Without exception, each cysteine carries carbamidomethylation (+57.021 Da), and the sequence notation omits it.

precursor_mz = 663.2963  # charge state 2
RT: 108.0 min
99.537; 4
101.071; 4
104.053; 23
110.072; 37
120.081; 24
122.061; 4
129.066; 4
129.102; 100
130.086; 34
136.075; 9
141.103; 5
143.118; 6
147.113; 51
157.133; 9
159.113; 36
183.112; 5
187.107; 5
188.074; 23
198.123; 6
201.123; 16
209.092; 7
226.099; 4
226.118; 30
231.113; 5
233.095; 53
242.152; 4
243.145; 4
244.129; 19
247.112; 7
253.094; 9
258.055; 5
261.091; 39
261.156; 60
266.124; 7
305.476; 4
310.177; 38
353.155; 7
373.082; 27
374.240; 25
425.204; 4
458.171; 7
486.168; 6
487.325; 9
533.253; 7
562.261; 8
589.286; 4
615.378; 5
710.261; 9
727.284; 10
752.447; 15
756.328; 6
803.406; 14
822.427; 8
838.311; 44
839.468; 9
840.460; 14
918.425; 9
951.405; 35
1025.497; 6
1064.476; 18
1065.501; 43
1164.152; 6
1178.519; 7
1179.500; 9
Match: MEFDLQHDYK [0.99]
Chemical formula: C59H84N14O19S
Share of listed intensity explained: 47%
Cleavages seen: 7 of 9
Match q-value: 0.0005
Source protein: Anthranilate synthase component 1 (trpE, O25869)
Organism: Helicobacter pylori
Residues the ladder does not order: M1-E2, L5-Q6
Matched peaks: Imm-Q 101.071, Imm-M 104.053, Imm-H 110.072, Imm-F 120.081, y1-H2O 129.102, y1-NH3 130.086, Imm-Y 136.075, y1 147.113, a2 233.095, b2 261.091, y2 310.177, y3 425.204, y8++ 533.253, y4 562.261, y6 803.406, y7 918.425, y8 1065.501

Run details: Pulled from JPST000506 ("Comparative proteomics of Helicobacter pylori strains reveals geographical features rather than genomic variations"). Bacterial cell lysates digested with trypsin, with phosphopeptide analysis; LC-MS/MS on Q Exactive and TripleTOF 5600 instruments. Sample details: organism: Helicobacter pylori. The protease used was trypsin.